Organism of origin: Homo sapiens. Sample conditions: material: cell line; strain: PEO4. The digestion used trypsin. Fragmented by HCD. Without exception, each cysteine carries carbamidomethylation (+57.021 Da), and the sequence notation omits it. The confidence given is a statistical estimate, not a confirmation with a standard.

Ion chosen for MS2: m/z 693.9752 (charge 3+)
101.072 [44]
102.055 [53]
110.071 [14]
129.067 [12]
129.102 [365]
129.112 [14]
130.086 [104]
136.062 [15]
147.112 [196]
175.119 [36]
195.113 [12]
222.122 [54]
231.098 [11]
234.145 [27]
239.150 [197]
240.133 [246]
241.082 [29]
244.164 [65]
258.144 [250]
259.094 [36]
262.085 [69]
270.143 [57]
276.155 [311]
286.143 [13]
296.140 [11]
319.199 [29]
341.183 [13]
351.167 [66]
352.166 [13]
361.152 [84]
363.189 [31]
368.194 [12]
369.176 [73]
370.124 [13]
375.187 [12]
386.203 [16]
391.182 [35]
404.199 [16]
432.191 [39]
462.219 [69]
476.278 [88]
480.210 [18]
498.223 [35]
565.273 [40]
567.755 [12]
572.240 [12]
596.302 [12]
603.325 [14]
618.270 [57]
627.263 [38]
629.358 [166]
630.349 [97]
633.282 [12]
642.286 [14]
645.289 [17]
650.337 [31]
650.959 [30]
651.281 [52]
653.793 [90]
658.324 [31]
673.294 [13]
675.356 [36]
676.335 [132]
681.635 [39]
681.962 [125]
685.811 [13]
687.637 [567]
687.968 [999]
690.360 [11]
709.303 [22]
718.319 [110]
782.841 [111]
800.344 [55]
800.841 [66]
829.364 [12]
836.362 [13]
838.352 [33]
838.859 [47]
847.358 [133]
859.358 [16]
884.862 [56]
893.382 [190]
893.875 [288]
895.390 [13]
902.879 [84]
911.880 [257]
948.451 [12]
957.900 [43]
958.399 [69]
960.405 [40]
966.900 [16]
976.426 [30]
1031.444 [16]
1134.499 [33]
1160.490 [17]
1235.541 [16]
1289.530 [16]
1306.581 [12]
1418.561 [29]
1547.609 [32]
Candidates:
  QKEEEEATASERNDADEK as its M+1 isotope (confidence 0.90)
Modifications: none
Formula: C81H131N25O39
Calculated mass: 2077.9036 Da
Backbone bonds with an ion: 12 of 17
Protein match: G patch domain-containing protein 4 (GPATCH4, Q5T3I0)
Neutral mass: 2078.904 Da (M+1 peak)
Annotation: {"a1": 101.072, "Imm-E": 102.055, "y1-H2O": 129.102, "Imm-R": 129.112, "y1-NH3": 130.086, "y1": 147.112, "int. EE-CO": 231.098, "b2-H2O": 239.150, "b2-NH3": 240.133, "int. EE-H2O": 241.082, "y2-H2O": 258.144, "int. EE": 259.094, "y2": 276.155, "b3-H2O": 368.194, "b3-NH3": 369.176, "b3": 386.203, "y3": 391.182, "y4": 462.219, "y8-NH3²⁺": 480.210, "b4-NH3": 498.223, "y10²⁺": 567.755, "y11²⁺": 618.270, "b5-NH3": 627.263, "y12-NH3²⁺": 645.289, "y12²⁺": 653.793, "b12-H2O²⁺": 685.811, "prec-H2O³⁺": 687.637, "prec-NH3³⁺": 687.968, "y13-H2O²⁺": 709.303, "y13²⁺": 718.319, "y14²⁺": 782.841, "b14-H2O²⁺": 800.344, "b14-NH3²⁺": 800.841, "b15-NH3²⁺": 836.362, "y15-H2O²⁺": 838.352, "y15-H2O²⁺+i": 838.859, "y15²⁺": 847.358, "b16-H2O²⁺": 893.382, "b16-NH3²⁺": 893.875, "y16-H2O²⁺": 902.879, "y16²⁺": 911.880, "b17-H2O²⁺": 957.900, "b17-NH3²⁺": 958.399, "b17²⁺": 966.900, "y8": 976.426, "y10": 1134.499, "y11": 1235.541, "y12": 1306.581}